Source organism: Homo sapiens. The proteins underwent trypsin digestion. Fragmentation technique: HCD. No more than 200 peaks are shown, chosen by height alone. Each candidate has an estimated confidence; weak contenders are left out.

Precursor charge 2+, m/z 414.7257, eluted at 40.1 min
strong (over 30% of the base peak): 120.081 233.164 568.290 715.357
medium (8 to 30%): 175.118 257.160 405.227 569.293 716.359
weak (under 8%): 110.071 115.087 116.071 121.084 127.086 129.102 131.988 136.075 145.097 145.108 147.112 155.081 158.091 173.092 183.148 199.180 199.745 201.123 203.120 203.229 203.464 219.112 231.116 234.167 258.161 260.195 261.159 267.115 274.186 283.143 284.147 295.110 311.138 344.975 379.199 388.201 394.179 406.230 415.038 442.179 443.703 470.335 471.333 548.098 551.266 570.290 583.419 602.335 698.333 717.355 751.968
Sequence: LFYMVR
Confidence: very strong, 99%
Chemical formula: C40H61N9O8S
Monoisotopic mass: 827.4364 Da
Error: +0.6 ppm
Explained intensity: 91%
Protein's organism: Homo sapiens
Precursor neutral mass: 827.437 Da
Assignments: 568.290 (y4) | 120.081 (immonium F) | 233.164 (a2) | 715.357 (y5) | 569.293 (y4 M+1) | 405.227 (y3) | 175.118 (y1) | 716.359 (y5 M+1) | 257.160 (y2-17) | 261.159 (b2) | 295.110 (internal-YM) | 136.075 (immonium Y) | 551.266 (y4-17) | 267.115 (internal-YM-28) | 388.201 (y3-17) | 274.186 (y2) | 283.143 (internal-FY-28) | 234.167 (a2 M+1) | 311.138 (internal-FY) | 121.084 (immonium F M+1) | 406.230 (y3 M+1) | 203.120 (internal-MV-28) | 158.091 (y1-17) | 442.179 (internal-FYM) | 231.116 (internal-MV) | 698.333 (y5-17) | 394.179 (internal-YMV) | 284.147 (internal-FY-28 M+1) | 258.161 (y2-17 M+1)